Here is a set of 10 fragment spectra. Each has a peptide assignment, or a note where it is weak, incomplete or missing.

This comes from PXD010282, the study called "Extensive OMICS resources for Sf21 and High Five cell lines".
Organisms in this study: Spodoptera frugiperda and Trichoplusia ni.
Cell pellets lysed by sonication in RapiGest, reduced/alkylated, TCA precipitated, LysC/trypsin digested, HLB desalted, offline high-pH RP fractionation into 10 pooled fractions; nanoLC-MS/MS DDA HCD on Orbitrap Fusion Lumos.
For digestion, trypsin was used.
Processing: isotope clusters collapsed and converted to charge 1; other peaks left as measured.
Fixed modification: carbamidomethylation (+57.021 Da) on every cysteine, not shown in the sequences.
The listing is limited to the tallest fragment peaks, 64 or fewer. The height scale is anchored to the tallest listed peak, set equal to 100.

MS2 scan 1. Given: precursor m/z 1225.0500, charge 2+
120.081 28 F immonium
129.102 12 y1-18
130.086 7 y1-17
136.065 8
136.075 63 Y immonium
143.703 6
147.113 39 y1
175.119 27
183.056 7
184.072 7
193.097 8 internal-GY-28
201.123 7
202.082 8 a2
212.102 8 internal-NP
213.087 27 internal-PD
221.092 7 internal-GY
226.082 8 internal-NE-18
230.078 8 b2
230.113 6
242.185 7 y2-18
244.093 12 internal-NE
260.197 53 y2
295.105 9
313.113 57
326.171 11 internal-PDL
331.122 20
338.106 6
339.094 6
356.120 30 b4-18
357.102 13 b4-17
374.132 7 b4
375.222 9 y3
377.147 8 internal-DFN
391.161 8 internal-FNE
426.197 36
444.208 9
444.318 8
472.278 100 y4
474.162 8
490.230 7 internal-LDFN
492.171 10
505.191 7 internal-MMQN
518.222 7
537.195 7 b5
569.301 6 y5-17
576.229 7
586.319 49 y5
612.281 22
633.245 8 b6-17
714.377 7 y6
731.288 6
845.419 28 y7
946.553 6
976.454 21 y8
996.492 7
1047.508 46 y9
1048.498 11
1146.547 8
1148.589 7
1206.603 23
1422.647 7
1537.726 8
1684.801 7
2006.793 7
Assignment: DNSGYLDFNEFVAMMQNPDLK with an M+1 precursor (98%)
Intensity explained: 64% | Protein: rhomboid protease (LOC118274876, A0A9R0EPB3) | Order not fixed by the main ion series: D1-N2, S3-G4, L6-V12

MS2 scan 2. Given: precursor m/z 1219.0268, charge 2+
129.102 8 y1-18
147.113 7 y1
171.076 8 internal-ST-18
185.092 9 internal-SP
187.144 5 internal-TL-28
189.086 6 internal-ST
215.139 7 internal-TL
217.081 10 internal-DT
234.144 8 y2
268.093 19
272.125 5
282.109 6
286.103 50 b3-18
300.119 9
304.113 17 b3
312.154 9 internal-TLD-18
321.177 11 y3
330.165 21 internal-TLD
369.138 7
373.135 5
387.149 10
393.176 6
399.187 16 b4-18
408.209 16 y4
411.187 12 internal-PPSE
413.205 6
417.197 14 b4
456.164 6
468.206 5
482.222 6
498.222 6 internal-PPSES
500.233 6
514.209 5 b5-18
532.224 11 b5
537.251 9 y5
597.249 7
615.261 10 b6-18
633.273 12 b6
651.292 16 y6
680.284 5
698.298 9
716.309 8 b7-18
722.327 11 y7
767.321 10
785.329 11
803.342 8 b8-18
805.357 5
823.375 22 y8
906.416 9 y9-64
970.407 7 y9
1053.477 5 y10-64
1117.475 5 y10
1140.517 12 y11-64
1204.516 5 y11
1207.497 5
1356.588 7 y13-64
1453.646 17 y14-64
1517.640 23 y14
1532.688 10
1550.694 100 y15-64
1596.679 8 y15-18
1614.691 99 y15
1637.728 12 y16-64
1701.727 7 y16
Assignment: DSTLDTTSPPSESFM(+15.99)TANESSSK with an M+2 precursor (99%)
Intensity explained: 81% | Order not fixed by the main ion series: D1-T3, P10-E12

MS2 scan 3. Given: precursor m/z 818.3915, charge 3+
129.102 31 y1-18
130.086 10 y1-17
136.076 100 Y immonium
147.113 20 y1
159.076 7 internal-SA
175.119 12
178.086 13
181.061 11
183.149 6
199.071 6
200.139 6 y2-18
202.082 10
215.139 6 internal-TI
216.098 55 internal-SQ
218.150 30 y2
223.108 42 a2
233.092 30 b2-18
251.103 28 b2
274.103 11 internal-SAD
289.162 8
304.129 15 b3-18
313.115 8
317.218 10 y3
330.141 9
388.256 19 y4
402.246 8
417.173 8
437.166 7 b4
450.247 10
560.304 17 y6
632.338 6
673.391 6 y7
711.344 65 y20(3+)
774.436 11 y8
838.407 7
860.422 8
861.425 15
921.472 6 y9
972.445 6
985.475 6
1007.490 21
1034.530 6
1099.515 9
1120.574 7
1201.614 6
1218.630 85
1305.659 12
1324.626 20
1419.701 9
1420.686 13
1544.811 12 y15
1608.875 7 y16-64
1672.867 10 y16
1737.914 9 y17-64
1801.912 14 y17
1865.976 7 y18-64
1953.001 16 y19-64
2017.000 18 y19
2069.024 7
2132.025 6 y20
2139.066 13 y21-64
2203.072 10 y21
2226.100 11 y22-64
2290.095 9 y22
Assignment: YSADSQEQGRPAEIM(+15.99)TIGDAVAK (99%)
Error: -0.5 ppm | Intensity explained: 65% | Protein: Glycine--tRNA ligase (LOC118263057, A0A9R0CVK4) | Termini: one end was not made by the enzyme | Order not fixed by the main ion series: S5-Q6, G9-I14, G18-D19

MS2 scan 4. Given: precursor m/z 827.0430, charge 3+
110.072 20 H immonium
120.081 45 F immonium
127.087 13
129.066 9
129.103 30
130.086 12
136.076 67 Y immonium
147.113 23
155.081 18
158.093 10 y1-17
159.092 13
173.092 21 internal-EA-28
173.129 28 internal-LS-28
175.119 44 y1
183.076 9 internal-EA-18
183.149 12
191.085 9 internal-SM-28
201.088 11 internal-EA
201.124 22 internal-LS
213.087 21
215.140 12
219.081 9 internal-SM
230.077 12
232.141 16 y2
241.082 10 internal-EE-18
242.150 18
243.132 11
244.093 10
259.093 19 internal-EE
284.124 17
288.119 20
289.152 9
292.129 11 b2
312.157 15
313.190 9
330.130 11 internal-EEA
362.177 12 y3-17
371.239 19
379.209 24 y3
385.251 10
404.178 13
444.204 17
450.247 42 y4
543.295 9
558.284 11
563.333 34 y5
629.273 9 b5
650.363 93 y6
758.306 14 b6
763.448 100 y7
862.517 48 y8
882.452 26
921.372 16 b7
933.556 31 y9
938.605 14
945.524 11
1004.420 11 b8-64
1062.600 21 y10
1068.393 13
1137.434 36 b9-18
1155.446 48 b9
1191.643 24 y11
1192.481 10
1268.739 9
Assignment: YQAHEEYM(+15.99)SMEEAVLSLAFGR with an M+2 precursor (98%)
Intensity explained: 67% | Protein: WD40 repeat-containing protein SMU1 (LOC118270110, A0A9R0D673) | Order not fixed by the main ion series: Y1-Q2, A3-E5, M8-S9

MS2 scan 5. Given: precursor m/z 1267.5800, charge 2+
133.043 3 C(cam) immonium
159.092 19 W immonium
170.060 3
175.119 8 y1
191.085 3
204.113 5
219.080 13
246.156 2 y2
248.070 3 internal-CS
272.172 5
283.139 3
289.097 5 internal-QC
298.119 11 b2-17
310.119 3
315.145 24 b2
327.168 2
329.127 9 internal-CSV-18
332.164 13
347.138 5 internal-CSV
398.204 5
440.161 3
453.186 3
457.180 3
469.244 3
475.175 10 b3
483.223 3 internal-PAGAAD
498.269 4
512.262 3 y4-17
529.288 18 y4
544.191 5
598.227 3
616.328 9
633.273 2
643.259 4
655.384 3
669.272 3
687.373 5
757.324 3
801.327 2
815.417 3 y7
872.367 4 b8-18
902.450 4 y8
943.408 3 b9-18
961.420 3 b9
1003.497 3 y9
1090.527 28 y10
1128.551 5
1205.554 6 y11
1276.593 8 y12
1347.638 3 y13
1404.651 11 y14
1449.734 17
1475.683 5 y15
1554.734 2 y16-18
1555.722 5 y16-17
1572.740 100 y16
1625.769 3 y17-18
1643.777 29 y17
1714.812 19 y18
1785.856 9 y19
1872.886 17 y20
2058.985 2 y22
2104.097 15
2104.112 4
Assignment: WQCSVSAAAPAGAADSTSQASPWAR with an M+1 precursor (99%)
Intensity explained: 72% | Order not fixed by the main ion series: W1-Q2, S4-V5, Q19-S21, P22-W23

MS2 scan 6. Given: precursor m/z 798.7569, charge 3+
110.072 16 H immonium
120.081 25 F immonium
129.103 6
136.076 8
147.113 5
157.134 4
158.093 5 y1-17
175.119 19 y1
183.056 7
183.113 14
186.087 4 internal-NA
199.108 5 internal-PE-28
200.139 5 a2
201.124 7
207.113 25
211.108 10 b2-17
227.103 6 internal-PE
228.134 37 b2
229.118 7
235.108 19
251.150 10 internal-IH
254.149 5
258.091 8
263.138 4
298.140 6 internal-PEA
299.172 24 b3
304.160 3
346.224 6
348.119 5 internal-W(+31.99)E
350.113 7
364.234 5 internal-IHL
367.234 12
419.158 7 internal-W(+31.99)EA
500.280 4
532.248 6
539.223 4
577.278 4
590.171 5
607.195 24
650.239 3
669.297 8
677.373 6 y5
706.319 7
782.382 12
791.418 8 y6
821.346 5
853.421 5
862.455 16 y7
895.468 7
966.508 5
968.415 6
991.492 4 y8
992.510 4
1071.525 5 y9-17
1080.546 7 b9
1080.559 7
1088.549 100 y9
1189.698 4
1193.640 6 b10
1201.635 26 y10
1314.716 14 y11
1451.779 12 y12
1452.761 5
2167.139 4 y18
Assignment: LNAIW(+31.99)EAIHLLPEANFQNLR (45%); else LNALW(+31.99)EAIHLLPEANFQNLR (45%)

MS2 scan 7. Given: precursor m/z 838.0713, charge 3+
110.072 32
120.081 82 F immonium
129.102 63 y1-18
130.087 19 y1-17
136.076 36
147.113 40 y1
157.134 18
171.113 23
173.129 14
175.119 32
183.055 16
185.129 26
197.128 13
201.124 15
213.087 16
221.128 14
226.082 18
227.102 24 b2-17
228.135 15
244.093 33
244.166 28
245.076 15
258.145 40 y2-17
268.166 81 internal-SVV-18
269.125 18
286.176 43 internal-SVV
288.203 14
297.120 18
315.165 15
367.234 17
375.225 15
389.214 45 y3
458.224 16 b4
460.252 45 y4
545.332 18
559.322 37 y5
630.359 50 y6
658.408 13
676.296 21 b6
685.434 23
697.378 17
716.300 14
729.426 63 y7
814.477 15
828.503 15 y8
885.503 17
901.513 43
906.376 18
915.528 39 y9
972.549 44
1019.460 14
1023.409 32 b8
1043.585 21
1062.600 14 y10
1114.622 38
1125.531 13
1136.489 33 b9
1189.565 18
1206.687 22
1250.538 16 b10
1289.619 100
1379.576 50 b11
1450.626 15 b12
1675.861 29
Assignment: KDDVAM(+15.99)W(+31.99)EINEAFSVVAVANQK (90%)
Error: -1.2 ppm | Intensity explained: 49% | Protein: acetyl-CoA C-acetyltransferase (LOC118276445, A0A2H1V442) | Order not fixed by the main ion series: K1-V4, A5-M6, W7-E8, N20-Q21

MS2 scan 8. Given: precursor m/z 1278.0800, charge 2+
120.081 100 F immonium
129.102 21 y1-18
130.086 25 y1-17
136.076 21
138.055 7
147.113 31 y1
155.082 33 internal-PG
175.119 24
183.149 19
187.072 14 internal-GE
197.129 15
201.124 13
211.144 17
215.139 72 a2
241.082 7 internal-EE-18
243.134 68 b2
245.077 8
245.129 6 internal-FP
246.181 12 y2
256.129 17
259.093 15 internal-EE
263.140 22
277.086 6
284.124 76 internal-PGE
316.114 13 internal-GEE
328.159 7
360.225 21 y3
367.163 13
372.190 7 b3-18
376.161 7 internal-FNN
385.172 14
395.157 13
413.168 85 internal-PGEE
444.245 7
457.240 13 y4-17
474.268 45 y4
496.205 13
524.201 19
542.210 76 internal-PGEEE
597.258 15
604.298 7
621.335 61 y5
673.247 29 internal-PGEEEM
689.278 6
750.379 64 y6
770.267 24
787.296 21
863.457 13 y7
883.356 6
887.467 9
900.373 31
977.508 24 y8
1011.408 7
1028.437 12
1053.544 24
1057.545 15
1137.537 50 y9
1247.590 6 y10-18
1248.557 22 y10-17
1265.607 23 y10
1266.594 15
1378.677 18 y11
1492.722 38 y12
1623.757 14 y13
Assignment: ELFPGEEEMNLQCNIEFNNVK with an M+1 precursor (99%)
Intensity explained: 71% | Order not fixed by the main ion series: E1-L2, F3-E8

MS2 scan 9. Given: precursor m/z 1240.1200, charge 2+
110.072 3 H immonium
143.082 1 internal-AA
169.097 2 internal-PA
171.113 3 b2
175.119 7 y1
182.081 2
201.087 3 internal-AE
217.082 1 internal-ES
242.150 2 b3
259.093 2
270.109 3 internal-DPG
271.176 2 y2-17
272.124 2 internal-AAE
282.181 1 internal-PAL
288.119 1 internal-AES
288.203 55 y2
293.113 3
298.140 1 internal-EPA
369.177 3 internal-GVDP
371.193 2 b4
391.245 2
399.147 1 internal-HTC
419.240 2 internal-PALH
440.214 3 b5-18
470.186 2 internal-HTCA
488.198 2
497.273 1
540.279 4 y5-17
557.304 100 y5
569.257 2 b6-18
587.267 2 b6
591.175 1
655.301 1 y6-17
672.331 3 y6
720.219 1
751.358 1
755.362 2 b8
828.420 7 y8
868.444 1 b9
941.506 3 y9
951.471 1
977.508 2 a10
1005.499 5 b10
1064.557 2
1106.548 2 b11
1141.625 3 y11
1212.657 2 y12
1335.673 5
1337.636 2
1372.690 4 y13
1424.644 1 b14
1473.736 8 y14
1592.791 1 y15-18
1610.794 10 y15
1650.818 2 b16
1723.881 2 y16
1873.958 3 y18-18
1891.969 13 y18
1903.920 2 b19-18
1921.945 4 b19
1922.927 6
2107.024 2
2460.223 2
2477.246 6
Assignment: VAAESEPALHTCASLLGVDPGDLR with an M+1 precursor (99%)
Intensity explained: 88% | Protein: Myosin heavy chain 95F isoform X1 (LOC118268178, A0A9R0D2Z9) | Order not fixed by the main ion series: V1-A2, S5-E6, P7-A8, G17-V18, P20-D22

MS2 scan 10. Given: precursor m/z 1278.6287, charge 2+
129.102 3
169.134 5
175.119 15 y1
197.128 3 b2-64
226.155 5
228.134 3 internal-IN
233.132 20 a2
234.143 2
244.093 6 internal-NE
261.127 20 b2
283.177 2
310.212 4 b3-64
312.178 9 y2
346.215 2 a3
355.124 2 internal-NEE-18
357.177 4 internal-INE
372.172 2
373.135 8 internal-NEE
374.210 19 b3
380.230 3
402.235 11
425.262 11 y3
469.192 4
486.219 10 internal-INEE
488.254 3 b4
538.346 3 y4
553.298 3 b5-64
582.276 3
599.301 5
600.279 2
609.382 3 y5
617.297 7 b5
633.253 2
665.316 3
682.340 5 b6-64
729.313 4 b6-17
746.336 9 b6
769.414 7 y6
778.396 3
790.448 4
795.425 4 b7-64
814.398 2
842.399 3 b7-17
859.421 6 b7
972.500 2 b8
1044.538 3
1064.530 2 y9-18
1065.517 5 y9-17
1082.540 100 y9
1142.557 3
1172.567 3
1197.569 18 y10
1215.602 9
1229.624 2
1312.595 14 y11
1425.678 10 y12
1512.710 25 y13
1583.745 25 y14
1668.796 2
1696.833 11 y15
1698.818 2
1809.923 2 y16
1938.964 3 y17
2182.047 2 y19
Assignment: M(+15.99)IINEELLASLDDPSECAILHR with an M+1 precursor (99%)
Intensity explained: 83% | Order not fixed by the main ion series: M1-I2, P14-E16